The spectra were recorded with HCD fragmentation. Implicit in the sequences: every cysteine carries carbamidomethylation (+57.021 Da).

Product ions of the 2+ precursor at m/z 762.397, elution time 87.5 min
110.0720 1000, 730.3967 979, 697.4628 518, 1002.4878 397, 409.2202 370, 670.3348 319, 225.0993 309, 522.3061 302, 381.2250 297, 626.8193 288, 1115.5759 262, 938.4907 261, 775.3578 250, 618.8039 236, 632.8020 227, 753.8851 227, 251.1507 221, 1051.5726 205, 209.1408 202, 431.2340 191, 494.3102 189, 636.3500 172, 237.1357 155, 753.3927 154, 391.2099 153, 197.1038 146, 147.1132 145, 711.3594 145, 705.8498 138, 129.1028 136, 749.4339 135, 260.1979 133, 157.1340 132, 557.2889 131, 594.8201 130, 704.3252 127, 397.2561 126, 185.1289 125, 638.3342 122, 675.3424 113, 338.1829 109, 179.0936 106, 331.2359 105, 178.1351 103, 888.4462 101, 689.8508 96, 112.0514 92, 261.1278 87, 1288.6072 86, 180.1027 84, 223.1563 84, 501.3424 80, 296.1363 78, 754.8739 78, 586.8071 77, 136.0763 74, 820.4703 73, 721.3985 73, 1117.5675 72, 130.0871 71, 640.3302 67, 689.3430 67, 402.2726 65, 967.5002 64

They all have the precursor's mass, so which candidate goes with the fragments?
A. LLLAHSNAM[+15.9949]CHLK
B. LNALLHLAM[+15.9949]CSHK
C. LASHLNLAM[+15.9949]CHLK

C; LASHLNLAM[+15.9949]CHLK.

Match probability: 99%
Peak identities:
H immonium: 110.07
precursor-CH4SO++: 730.40
y8+: 1002.49
b4+: 409.22
y11++: 670.33
internal-SH: 225.10
b5+: 522.31
a4+: 381.23
y10++: 626.82
y9+: 1115.58
y8-CH4SO+: 938.49
y6+: 775.36
b11++: 632.80
precursor-NH3++: 753.89
internal-HL: 251.15
y9-CH4SO+: 1051.57
a5+: 494.31
b6+: 636.35
precursor-H2O++: 753.39
b4-H2O+: 391.21
internal-SH-CO: 197.10
y1+: 147.11
y6-CH4SO+: 711.36
y12++: 705.85
y1-H2O+: 129.10
b7+: 749.43
y2+: 260.20
a2+: 157.13
y4+: 557.29
y10-CH4SO++: 594.82
y5+: 704.33
y3+: 397.26
b2+: 185.13
y11-CH4SO++: 638.33
internal-SHL: 338.18
y7+: 888.45
b12++ 13C: 689.85
internal-HL-CO: 223.16
internal-ASH: 296.14
b8+: 820.47
y1-NH3+: 130.09
b12++: 689.34
b9+: 967.50